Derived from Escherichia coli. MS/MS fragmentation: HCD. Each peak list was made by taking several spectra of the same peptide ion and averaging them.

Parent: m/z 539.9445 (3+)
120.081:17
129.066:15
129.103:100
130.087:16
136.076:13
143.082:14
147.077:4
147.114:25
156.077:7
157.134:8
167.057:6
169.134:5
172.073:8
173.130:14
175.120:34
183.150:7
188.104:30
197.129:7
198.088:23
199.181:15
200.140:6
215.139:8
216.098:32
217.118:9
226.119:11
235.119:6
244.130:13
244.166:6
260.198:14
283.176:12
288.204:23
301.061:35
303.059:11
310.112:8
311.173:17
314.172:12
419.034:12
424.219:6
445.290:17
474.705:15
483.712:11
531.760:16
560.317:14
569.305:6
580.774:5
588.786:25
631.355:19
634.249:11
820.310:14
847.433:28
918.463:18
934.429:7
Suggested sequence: NTIINGSASEADAARK
Match probability: 99%
Molecular formula: C65H112N22O26; Share of listed intensity explained: 47%; Bonds covered: 9 of 15; Protein: Stringent starvation protein A (sspA, P0ACA3); Position in protein: 115-130
Peak annotations: {"129.103": "y1-H2O", "130.087": "y1-NH3", "147.114": "y1", "188.104": "a2", "198.088": "b2-H2O", "216.098": "b2", "311.173": "b3-H2O", "424.219": "y8²⁺", "445.290": "y4", "531.760": "y11²⁺", "560.317": "y5", "588.786": "y12²⁺", "631.355": "y6", "847.433": "y8", "918.463": "y9"}